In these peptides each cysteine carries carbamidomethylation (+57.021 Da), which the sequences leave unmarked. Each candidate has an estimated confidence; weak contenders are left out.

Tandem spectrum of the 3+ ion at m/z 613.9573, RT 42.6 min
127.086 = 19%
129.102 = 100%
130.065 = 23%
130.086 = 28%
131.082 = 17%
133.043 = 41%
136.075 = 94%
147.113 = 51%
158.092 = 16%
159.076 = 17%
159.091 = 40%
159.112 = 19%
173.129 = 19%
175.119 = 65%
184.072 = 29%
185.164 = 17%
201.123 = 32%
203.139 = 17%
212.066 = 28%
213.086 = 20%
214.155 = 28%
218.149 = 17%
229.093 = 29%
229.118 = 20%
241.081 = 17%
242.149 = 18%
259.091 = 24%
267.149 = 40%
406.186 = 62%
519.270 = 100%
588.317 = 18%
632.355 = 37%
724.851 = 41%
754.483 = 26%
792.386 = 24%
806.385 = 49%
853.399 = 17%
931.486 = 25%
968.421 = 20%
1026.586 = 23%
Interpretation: NNYLREEECILACR (probable)
Mods: only the fixed ones
Elemental formula: C75H122N24O26S2
Monoisotopic mass: 1838.8404 Da
Bond coverage: 7 of 13
Protein: Kunitz-type protease inhibitor 1 (SPINT1, O43278)
Residues: 288-301
Taxon: Homo sapiens
Fragment matches:
127.086 = 19% "none"
129.102 = 100% "none"
130.065 = 23% "none"
130.086 = 28% "none"
131.082 = 17% "none"
133.043 = 41% "Imm-C(cam)"
136.075 = 94% "Imm-Y"
147.113 = 51% "none"
158.092 = 16% "y1-NH3"
159.076 = 17% "none"
159.091 = 40% "none"
159.112 = 19% "none"
173.129 = 19% "none"
175.119 = 65% "y1"
184.072 = 29% "none"
185.164 = 17% "none"
201.123 = 32% "none"
203.139 = 17% "none"
212.066 = 28% "b2-NH3"
213.086 = 20% "none"
214.155 = 28% "none"
218.149 = 17% "none"
229.093 = 29% "b2"
229.118 = 20% "none"
241.081 = 17% "internal EE-H2O"
242.149 = 18% "none"
259.091 = 24% "internal EE"
267.149 = 40% "none"
406.186 = 62% "y3"
519.270 = 100% "y4"
588.317 = 18% "none"
632.355 = 37% "y5"
724.851 = 41% "y11^2+"
754.483 = 26% "none"
792.386 = 24% "y6"
806.385 = 49% "y12^2+"
853.399 = 17% "none"
931.486 = 25% "none"
968.421 = 20% "none"
1026.586 = 23% "none"

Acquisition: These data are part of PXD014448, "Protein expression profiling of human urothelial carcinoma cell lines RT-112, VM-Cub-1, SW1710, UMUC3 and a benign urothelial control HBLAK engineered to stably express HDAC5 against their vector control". Origin (species): Homo sapiens. The sample: strain: HBLAK; material: cultured cells; genotype: empty vector control; health: benign urothelial; medium: CnT-Prime epithelial culture medium. Protein cleavage by trypsin. Spectra were recorded on Q Exactive using HCD fragmentation.